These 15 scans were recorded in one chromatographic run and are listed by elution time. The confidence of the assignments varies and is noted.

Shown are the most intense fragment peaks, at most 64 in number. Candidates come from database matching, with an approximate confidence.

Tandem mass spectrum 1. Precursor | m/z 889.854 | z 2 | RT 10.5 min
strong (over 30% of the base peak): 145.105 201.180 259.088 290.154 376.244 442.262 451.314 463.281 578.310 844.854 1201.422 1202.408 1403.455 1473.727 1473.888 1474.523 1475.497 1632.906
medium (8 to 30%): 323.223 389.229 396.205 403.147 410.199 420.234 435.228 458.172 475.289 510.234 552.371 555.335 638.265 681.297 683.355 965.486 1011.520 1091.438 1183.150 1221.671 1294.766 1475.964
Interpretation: [+304.2054]-ASDC[+57.0215]C[+57.0215]SAC[+57.0215]IC[+57.0215]DR (confidence 45%)
Peaks accounted for: [(376.24, "b1"), (1403.46, "y11"), (578.31, "b3"), (1201.42, "y9"), (463.28, "b2")]

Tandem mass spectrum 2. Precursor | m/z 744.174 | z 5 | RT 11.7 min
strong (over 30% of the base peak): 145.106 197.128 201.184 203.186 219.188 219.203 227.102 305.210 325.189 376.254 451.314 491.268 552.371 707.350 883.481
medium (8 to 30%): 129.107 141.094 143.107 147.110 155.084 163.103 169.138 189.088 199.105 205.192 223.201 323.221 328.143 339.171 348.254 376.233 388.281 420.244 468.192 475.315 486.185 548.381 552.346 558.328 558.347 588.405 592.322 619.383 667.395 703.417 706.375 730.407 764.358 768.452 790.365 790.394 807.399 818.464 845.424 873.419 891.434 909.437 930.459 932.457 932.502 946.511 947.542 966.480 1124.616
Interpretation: [+304.2054]-AN[+0.9840]TDTTGPEN[+0.9840]GSPETGEK[+304.2054]PVQIDTDTK[+304.2054] (confidence 60%) / [+304.2054]-AN[+0.9840]TDTTGPENGSPETGEK[+304.2054]PVQIDTDTK[+304.2054] as its M+1 isotope (confidence 25%)
Peaks accounted for, taking the likeliest candidate: [(376.25, "b1"), (491.27, "b2"), (325.19, "y3-H2O(2+)"), (451.31, "y1"), (552.37, "y2"), (883.48, "y5"), (707.35, "b4"), (592.32, "b3"), (909.44, "b6"), (966.48, "b7"), (891.43, "b6-H2O"), (790.39, "b5-H2O"), (667.40, "y3"), (1124.62, "y7"), (768.45, "y4"), (348.25, "a1"), (486.19, "int(PEN[+0.9840]GS)")]

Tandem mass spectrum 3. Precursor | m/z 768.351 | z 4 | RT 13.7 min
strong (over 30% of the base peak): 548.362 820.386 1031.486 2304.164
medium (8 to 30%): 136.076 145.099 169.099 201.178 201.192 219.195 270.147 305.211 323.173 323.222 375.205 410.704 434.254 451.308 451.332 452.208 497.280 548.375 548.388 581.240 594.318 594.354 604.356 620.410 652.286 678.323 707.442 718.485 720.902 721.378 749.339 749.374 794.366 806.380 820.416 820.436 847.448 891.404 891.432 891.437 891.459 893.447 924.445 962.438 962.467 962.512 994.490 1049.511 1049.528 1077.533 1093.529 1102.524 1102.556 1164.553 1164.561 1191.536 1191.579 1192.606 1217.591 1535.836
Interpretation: [+304.2054]-EIGNETEYN[+0.9840]GNGSSYGVASNQPPPQR (confidence 30%) / [+304.2054]-EIGNETEYNGN[+0.9840]GSSYGVASNQPPPQR (confidence 20%) / [+304.2054]-EIGNETEYNGNGSSYGVASN[+0.9840]QPPPQR (confidence 5%)
Peaks accounted for, taking the likeliest candidate: [(434.25, "b1"), (497.28, "y4"), (136.08, "imm. Y"), (305.21, "cleaved tag"), (1077.53, "b7"), (994.49, "y9"), (604.36, "b3"), (847.45, "b5")]

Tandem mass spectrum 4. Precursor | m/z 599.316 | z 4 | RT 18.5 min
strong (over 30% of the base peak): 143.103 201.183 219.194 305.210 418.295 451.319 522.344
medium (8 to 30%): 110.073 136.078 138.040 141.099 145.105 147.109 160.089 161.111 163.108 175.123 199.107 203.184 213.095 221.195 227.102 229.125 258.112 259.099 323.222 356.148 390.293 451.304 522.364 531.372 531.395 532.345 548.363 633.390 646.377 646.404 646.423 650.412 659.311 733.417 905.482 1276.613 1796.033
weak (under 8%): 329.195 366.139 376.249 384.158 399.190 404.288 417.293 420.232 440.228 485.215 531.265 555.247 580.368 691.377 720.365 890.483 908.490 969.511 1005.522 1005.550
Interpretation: [+304.2054]-IIDSN[+0.9840]GNAADLPEEQAK[+304.2054] (confidence 95%)
Peaks accounted for: [(418.30, "b1"), (451.32, "y1"), (305.21, "cleaved tag"), (531.37, "b2"), (522.36, "y2"), (650.41, "y3"), (905.48, "b6"), (633.39, "y3-NH3"), (1276.61, "b10"), (646.40, "b3"), (908.49, "y5"), (1005.55, "y6"), (890.48, "y5-H2O")]

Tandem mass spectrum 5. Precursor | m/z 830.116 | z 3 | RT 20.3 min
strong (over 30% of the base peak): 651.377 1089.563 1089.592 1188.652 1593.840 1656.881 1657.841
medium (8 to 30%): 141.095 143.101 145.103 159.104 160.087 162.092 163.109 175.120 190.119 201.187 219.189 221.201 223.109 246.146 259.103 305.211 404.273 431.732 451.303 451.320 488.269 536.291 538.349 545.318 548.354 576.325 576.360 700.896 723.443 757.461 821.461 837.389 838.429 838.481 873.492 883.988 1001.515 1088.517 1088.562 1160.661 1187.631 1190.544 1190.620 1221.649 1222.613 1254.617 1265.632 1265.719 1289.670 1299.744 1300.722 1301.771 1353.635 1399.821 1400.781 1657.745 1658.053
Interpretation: [+304.2054]-RN[+0.9840]GQTLNVLVSYDANSK[+304.2054] (confidence 80%)
Peaks accounted for: [(1188.65, "b8"), (651.38, "b9(2+)"), (1089.59, "b7"), (1001.52, "y6"), (451.32, "y1"), (1088.56, "y7"), (305.21, "cleaved tag"), (1300.72, "y9"), (723.44, "y4"), (538.35, "y2"), (548.35, "a2"), (536.29, "b7-H2O(2+)"), (1187.63, "y8"), (431.73, "b5(2+)"), (1301.77, "b9")]

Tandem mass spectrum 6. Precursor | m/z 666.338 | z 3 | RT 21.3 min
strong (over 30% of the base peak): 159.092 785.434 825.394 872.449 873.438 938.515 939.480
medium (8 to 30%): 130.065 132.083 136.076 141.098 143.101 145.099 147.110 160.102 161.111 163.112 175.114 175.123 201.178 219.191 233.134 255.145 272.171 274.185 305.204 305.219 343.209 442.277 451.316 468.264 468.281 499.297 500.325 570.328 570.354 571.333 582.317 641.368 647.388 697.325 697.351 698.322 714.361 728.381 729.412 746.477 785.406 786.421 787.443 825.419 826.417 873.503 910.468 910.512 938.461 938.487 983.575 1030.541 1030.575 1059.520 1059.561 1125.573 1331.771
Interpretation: [+304.2054]-YGGN[+0.9840]QLWSGSAAGVAPR as its M+1 isotope (confidence 90%)
Peaks accounted for: [(159.09, "imm. W"), (825.39, "b5"), (872.45, "y10"), (785.43, "y9"), (571.33, "y6 M+1"), (468.28, "b1"), (582.32, "b3"), (255.15, "y2-NH3"), (697.35, "b4"), (499.30, "y5"), (343.21, "y3"), (136.08, "imm. Y"), (938.49, "b6"), (272.17, "y2"), (570.33, "y6"), (641.37, "y7"), (442.28, "y4")]

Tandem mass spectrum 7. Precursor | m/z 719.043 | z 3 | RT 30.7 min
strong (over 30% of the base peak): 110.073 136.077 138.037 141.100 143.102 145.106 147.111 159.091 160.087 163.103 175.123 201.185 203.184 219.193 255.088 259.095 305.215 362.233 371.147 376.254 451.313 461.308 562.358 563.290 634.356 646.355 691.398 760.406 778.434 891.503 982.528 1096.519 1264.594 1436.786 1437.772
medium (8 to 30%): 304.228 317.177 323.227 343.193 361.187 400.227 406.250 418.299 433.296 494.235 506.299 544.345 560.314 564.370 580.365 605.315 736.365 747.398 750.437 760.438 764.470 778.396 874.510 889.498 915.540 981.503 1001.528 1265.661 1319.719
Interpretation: [+304.2054]-GVTESIPAN[+0.9840]SFLAYQPR (confidence 85%) / [+304.2054]-GVTESIPANSFLAYQPR as its M+1 isotope (confidence 10%)
Peaks accounted for, taking the likeliest candidate: [(136.08, "imm. Y"), (760.41, "b5-H2O"), (362.23, "b1"), (461.31, "b2"), (691.40, "b4"), (778.43, "b5"), (562.36, "b3"), (563.29, "y4"), (891.50, "b6"), (981.50, "y8"), (400.23, "y3"), (544.35, "b3-H2O")]

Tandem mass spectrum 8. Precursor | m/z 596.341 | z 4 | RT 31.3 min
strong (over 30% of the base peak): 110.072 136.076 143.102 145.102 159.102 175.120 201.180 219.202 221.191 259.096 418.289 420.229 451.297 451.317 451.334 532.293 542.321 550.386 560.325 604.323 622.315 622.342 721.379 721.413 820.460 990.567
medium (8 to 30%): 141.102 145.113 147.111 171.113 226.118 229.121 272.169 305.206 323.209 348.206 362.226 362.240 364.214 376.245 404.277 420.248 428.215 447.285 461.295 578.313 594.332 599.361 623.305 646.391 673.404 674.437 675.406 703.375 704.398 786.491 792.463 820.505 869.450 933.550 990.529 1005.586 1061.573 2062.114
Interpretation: [+304.2054]-DTTVVLGAVASAN[+0.9840]GSALVK[+304.2054] (confidence 85%) / [+304.2054]-DTTVVLGAVASANGSALVK[+304.2054] as its M+1 isotope (confidence 5%)
Peaks accounted for, taking the likeliest candidate: [(451.32, "y1"), (550.39, "y2"), (721.41, "b4"), (820.46, "b5"), (604.32, "b3-H2O"), (622.34, "b3"), (990.57, "b7"), (933.55, "b6"), (420.25, "b1"), (594.33, "a3")]

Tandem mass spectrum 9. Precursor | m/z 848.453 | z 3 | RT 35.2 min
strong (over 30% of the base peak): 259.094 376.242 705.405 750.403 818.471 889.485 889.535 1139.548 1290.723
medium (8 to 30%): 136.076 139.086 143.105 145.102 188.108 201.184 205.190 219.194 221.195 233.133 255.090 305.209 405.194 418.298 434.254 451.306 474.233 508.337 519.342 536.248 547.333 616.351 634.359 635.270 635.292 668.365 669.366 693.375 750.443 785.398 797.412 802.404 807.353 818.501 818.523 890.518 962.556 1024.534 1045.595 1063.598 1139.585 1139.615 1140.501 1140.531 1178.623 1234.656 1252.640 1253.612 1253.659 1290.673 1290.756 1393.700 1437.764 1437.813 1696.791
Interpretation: [+304.2054]-APGYGVITNIIN[+0.9840]GGIEC[+57.0215]GK[+304.2054] as its M+1 isotope (confidence 75%) / [+304.2054]-APGYGVITN[+0.9840]IIN[+0.9840]GGIEC[+57.0215]GK[+304.2054] (confidence 10%)
Peaks accounted for, taking the likeliest candidate: [(376.24, "b1"), (750.40, "b5"), (1139.55, "y8"), (1290.72, "b10"), (797.41, "y4"), (1252.64, "y9"), (451.31, "y1"), (962.56, "b7"), (693.38, "b4"), (1063.60, "b8"), (669.37, "y3 M+1"), (305.21, "cleaved tag"), (474.23, "int(PGYGV)"), (508.34, "y2"), (1045.60, "b8-H2O"), (668.37, "y3"), (1024.53, "y7"), (136.08, "imm. Y")]

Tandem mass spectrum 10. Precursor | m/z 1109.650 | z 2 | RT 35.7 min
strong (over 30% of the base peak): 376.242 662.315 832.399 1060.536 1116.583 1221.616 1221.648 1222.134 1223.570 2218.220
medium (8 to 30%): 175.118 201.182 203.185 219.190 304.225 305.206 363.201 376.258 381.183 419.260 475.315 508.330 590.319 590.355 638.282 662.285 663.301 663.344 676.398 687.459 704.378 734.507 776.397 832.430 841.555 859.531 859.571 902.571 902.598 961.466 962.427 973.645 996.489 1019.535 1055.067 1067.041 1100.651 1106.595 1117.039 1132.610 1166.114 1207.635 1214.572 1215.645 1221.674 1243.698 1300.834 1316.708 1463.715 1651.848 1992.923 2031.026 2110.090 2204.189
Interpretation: [+304.2054]-AVNN[+0.9840]VN[+0.9840]TIIAPALIGK[+304.2054] (confidence 45%) / [+304.2054]-AVN[+0.9840]NVN[+0.9840]TIIAPALIGK[+304.2054] (confidence 35%)
Peaks accounted for, taking the likeliest candidate: [(902.60, "y6"), (475.32, "b2"), (508.33, "y2"), (973.65, "y7"), (1019.54, "b7"), (1300.83, "y10"), (734.51, "y4"), (1132.61, "b8"), (1100.65, "precursor-H2O(2+)"), (704.38, "b4")]

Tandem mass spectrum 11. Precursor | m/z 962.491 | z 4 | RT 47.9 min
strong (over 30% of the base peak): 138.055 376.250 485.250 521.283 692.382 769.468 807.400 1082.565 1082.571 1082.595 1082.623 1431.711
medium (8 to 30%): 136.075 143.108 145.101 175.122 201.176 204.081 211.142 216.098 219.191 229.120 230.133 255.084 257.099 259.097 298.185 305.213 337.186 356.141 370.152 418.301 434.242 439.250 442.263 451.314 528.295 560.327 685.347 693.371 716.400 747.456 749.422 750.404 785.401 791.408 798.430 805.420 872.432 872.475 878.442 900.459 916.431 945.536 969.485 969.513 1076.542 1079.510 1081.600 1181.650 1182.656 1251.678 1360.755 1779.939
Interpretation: [+304.2054]-HAGDLGNIVANADGVAEATIVDN[+0.9840]QIPLSGPNSVVGR as its M+1 isotope (confidence 50%) / [+304.2054]-HAGDLGNIVANADGVAEATIVDNQ[+0.9840]IPLSGPNSVVGR as its M+1 isotope (confidence 10%)
Peaks accounted for, taking the likeliest candidate: [(1082.60, "b8"), (485.25, "b7(2+)"), (175.12, "y1"), (805.42, "b14(2+)"), (798.43, "b5"), (969.51, "b7"), (305.21, "cleaved tag"), (1182.66, "b9 M+1"), (1181.65, "b9"), (1779.94, "b16"), (872.48, "y9"), (685.35, "b4")]

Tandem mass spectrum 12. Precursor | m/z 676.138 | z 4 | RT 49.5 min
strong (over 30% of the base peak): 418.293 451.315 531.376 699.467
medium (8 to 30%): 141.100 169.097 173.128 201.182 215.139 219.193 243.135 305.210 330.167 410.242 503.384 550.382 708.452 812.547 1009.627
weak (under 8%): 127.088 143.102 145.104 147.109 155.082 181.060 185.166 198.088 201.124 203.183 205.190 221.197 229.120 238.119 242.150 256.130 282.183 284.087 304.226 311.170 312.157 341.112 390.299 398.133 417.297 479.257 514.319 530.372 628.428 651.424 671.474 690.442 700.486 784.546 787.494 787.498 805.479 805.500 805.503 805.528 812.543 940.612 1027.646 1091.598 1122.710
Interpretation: [+304.2054]-LIPAIQSIEIVEGN[+0.9840]GGPGTVK[+304.2054] (confidence 85%)
Peaks accounted for: [(531.38, "b2"), (418.29, "b1"), (699.47, "b4"), (451.32, "y1"), (812.55, "b5"), (1009.63, "b7-H2O"), (550.38, "y2"), (173.13, "int(SI-CO)"), (305.21, "cleaved tag"), (169.10, "int(PA)"), (503.38, "a2"), (708.45, "y4"), (141.10, "int(PA-CO)"), (201.12, "int(SI)"), (651.42, "y3"), (390.30, "a1"), (805.50, "y5"), (940.61, "b6"), (155.08, "int(GP)"), (628.43, "b3"), (787.50, "y5-H2O"), (671.47, "a4"), (1122.71, "b8-H2O"), (1027.65, "b7"), (690.44, "y4-H2O"), (242.15, "int(IQ)"), (1091.60, "y9")]

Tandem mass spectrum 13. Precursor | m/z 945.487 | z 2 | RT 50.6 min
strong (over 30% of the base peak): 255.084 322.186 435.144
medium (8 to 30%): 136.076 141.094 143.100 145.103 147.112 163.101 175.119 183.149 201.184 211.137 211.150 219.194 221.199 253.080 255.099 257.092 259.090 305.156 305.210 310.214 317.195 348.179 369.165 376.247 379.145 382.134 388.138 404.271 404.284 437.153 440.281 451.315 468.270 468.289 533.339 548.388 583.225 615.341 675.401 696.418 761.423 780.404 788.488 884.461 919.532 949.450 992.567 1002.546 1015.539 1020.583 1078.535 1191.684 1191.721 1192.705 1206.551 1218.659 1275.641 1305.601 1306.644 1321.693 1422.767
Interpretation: [+304.2054]-YFWTLVNQPN[+0.9840]FR (confidence 65%)
Peaks accounted for: [(322.19, "y2"), (136.08, "imm. Y"), (468.27, "b1"), (175.12, "y1"), (305.21, "cleaved tag"), (615.34, "b2"), (884.46, "b4-H2O"), (440.28, "a1"), (1015.54, "b5"), (1275.64, "y10"), (305.16, "y2-NH3")]

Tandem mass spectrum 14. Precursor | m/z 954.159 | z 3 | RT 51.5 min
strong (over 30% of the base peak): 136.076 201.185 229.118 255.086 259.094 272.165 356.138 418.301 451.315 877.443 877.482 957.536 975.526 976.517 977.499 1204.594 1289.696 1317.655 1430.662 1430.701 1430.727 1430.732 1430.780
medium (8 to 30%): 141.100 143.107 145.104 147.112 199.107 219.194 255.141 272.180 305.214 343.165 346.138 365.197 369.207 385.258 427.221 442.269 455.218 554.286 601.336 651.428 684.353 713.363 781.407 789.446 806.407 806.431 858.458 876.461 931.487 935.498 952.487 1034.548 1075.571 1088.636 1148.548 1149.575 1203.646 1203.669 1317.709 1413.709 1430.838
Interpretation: [+304.2054]-LAGENSVIDNLPEEVVANSYGLPR (confidence 99%)
Peaks accounted for: [(136.08, "imm. Y"), (975.53, "b7"), (1430.73, "y13"), (877.44, "y8"), (1430.78, "b11"), (418.30, "b1"), (957.54, "b7-H2O"), (1289.70, "a10"), (976.52, "y9"), (876.46, "b6"), (255.14, "y2-NH3"), (858.46, "b6-H2O"), (1413.71, "y13-NH3"), (1149.58, "y21-NH3(2+)"), (789.45, "b5"), (1075.57, "y10"), (806.41, "y7"), (442.27, "y4"), (1317.71, "b10"), (385.26, "y3"), (1088.64, "b8"), (1203.65, "b9")]

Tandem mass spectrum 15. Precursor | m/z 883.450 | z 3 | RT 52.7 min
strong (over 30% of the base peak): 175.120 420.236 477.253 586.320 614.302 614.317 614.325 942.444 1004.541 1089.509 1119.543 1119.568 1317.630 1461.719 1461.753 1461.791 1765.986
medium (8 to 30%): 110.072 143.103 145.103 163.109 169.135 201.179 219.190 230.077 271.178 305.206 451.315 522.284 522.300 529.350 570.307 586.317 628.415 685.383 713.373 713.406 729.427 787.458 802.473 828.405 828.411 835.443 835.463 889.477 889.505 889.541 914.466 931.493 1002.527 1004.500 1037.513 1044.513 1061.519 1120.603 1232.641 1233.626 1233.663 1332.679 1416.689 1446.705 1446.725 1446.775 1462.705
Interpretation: [+304.2054]-DGHVN[+0.9840]NFLDVLDDSSSVGALLR (confidence 90%) / [+304.2054]-DGHVNN[+0.9840]FLDVLDDSSSVGALLR (confidence 10%)
Peaks accounted for, taking the likeliest candidate: [(1317.63, "b9"), (420.24, "b1"), (477.25, "b2"), (942.44, "b6"), (175.12, "y1"), (1089.51, "b7"), (1119.57, "y11"), (614.32, "b3"), (586.32, "a3"), (1004.54, "y10"), (889.51, "y9"), (713.37, "b4"), (1232.64, "y12"), (110.07, "imm. H"), (802.47, "y8"), (828.41, "b5"), (1061.52, "a7"), (271.18, "y2-NH3"), (1416.69, "b10"), (529.35, "y5"), (628.42, "y6"), (1446.73, "y14")]

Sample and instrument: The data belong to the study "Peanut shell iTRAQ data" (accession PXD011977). Source species: Arachis hypogaea. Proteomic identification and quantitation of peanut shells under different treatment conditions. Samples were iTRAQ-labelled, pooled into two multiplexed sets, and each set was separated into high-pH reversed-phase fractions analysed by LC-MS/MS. Sample conditions: run type: fraction series; material: shell; extract: high-pH reversed-phase peptide fraction; itraq channels: mixed treatment conditions. The digestion used trypsin. For these measurements the instrument was TripleTOF 5600.